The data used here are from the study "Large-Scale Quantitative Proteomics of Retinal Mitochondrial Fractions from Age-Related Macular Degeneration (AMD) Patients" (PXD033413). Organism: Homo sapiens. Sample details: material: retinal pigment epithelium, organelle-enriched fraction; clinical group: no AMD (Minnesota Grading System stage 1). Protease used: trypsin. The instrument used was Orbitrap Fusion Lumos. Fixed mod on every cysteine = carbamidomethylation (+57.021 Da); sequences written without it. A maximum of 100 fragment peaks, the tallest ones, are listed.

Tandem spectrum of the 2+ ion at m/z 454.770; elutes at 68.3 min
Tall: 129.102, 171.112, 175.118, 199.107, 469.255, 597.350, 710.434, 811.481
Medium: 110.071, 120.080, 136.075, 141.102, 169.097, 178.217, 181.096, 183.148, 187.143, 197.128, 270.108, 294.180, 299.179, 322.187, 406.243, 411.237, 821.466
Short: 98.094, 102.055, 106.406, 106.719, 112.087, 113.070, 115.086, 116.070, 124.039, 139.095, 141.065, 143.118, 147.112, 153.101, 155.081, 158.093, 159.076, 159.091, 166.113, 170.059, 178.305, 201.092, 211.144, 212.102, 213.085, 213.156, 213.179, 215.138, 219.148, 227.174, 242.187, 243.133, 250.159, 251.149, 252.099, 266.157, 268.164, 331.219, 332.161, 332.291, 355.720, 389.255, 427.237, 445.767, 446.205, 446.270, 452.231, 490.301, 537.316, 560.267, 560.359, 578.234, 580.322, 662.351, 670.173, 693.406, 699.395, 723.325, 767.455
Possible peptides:
  PTIKFFR, probability 98%
Elemental formula: C45H69N11O9; Matched intensity: 63%; Backbone bonds with an ion: 6 of 6; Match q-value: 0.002; Measured neutral mass: 907.525 Da; Specificity: one end was not made by the enzyme; Residues whose order the peaks leave open: none
Annotation: 710.434 -> y5; 597.350 -> y4; 811.481 -> y6; 469.255 -> y3; 171.112 -> a2; 199.107 -> b2; 175.118 -> y1; 181.096 -> b2-H2O; 120.080 -> Imm-F; 187.143 -> TI-CO internal; 406.243 -> y6++; 299.179 -> y4++; 294.180 -> b5++; 197.128 -> TI-H2O internal; 322.187 -> y2; 215.138 -> TI internal; 580.322 -> y4-NH3; 355.720 -> y5++; 693.406 -> y5-NH3; 445.767 -> p-H2O++; 452.231 -> y3-NH3; 242.187 -> IK internal; 490.301 -> TIKF internal; 389.255 -> IKF internal; 112.087 -> Imm-R-NH3; 158.093 -> y1-NH3